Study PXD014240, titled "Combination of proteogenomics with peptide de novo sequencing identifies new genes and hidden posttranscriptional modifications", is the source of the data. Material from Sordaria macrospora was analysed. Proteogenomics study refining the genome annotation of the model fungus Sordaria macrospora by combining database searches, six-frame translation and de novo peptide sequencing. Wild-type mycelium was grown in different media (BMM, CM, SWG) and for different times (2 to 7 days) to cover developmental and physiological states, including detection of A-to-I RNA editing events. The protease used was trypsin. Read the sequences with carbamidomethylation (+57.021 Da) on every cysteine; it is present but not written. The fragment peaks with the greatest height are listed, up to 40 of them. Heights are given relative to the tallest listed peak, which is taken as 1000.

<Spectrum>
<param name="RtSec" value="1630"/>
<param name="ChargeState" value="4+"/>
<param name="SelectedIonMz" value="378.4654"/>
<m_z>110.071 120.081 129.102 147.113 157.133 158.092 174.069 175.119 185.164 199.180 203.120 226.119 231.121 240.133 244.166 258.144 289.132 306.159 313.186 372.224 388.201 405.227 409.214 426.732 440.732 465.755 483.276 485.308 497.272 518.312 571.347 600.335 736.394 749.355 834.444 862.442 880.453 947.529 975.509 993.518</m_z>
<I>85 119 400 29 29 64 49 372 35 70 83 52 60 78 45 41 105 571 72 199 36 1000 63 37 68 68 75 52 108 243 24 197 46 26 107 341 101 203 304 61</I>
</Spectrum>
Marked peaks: {"y(1) +R": 175.119, "y(2) +M": 306.159, "y(3) +V": 405.227, "y(3)++": 203.120, "y(4) +I": 518.312, "b(2) +EK": 258.144, "b(7)": 880.453, "b(7)++": 440.732, "b(8)++ +L": 497.272, "y(1)-NH3": 158.092, "y(2)-NH3": 289.132, "y(3)-NH3": 388.201, "b(2)-H2O": 240.133, "b(6)-H2O": 749.355, "b(7)-H2O": 862.442, "imm(H)": 110.071}
Candidate: EKHKDELLIVMR (prob. 99%)
PTMs: none; Precursor error: -0.8 ppm; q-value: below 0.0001; Order not shown by the fragments: E1-K2, H3-L7